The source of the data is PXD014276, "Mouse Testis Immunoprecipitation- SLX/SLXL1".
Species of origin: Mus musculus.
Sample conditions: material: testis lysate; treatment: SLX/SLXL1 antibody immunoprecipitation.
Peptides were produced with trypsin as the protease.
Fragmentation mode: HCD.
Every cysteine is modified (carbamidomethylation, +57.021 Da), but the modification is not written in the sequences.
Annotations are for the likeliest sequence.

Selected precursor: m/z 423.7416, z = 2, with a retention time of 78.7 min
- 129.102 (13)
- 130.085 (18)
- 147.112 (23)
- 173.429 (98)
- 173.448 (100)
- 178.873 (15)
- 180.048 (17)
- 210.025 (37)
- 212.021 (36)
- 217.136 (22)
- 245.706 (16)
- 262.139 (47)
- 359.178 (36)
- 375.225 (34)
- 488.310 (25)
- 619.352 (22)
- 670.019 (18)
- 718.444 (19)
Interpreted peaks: {"y1 +K": 147.112, "y2 +D": 262.139, "y3 +L": 375.225, "y4 +L": 488.310, "y5 +M": 619.352, "b3 +LNM": 359.178, "y1-H2O": 129.102, "y1-NH3": 130.085}
Suggested sequence: LNMLLDK
Confidence in the match: very high, 99%
Other possibilities: none close
Theoretical neutral mass: 845.4681 Da; Error: +0.7 ppm; Order not shown by the fragments: L1-N2